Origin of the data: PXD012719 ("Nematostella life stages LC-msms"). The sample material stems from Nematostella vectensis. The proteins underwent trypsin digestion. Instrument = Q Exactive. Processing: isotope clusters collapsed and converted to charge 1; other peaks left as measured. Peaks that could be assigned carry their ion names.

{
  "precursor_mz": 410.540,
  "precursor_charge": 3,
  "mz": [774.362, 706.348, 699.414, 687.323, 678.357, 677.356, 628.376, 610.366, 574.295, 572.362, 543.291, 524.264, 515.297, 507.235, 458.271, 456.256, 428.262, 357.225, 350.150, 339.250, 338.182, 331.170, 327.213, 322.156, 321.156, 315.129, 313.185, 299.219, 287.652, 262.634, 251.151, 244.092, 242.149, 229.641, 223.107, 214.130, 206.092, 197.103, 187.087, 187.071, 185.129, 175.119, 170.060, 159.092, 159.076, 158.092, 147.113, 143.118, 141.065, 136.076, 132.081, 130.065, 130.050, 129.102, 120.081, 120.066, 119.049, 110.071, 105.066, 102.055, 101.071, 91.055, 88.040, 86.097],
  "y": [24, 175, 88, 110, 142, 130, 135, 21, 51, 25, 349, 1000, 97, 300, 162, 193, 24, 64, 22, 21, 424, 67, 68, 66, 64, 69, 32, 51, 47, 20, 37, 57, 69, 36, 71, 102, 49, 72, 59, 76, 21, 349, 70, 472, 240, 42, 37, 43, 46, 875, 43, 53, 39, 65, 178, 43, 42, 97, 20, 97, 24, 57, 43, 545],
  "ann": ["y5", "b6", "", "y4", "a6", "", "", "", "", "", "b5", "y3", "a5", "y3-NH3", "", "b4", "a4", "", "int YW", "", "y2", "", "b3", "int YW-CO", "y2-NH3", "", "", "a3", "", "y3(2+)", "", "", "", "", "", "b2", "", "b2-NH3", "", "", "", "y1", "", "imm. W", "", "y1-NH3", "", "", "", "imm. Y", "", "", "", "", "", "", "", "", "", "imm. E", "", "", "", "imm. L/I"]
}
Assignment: GRIESYWYR
Match confidence: confident, 99%
Competing matches: none
Modifications: none | Theoretical neutral mass: 1228.5989 Da | Backbone bonds with an ion: 7 of 8 | From protein: heme oxygenase (biliverdin-producing) (NEMVEDRAFT_v1g25425, A7SFB7) | Order not fixed by the main ion series: G1-R2